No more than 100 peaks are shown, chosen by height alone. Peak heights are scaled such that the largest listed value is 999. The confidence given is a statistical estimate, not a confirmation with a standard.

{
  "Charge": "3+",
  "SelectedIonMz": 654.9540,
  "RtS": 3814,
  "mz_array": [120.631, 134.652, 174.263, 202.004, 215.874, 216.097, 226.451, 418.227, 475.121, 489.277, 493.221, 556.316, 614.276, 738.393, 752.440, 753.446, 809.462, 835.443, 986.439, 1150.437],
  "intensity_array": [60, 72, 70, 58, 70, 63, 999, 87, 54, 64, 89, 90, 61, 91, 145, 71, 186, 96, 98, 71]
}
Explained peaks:
738.393	y(6)
835.443	y(7)
418.227	y(7)^2
216.097	b(2)
Match: NTPGSYSC(cam)TC(cam)PPGYVFR (60%)
Neutral mass: 1961.840 Da

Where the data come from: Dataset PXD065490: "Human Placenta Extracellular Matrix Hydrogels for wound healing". Species of origin: Homo sapiens. The study develops injectable hydrogels from decellularized human placental extracellular matrix, with and without tannic acid crosslinking, for wound healing. Proteomics was used to characterise the protein content of the decellularized placental matrix; the runs form no compared groups. Recorded for this sample: material: decellularized placental extracellular matrix. Digestion was done with trypsin. Instrument of acquisition: Orbitrap Exploris 480.